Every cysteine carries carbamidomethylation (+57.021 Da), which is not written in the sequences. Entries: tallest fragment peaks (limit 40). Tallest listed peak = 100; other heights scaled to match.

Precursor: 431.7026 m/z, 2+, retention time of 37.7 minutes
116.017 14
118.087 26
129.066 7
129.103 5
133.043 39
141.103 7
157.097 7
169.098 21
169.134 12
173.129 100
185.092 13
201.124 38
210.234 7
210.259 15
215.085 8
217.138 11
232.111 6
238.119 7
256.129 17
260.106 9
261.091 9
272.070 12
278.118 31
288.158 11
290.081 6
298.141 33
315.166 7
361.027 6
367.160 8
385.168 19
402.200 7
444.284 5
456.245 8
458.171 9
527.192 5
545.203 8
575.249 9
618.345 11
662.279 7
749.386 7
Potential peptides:
  SLSPAECV	high, 99%
PTMs: only the fixed ones
Molecular formula: C35H59N9O14S
Intensity explained: 59%
Bonds covered: 5 of 7
Precursor neutral mass: 861.391 Da
What each peak is: {"y1": 118.087, "C(cam) immonium": 133.043, "a2": 173.129, "b2": 201.124, "int SPA-18": 238.119, "int SPA": 256.129, "y2-18": 260.106, "y2": 278.118, "b3": 288.158, "int PAE": 298.141, "b5": 456.245, "int PAEC": 458.171, "y5": 575.249, "y6": 662.279}

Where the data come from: The biological material was derived from Homo sapiens. Cleaved with trypsin. Peptides were fragmented with HCD and the spectra were recorded on LTQ Orbitrap.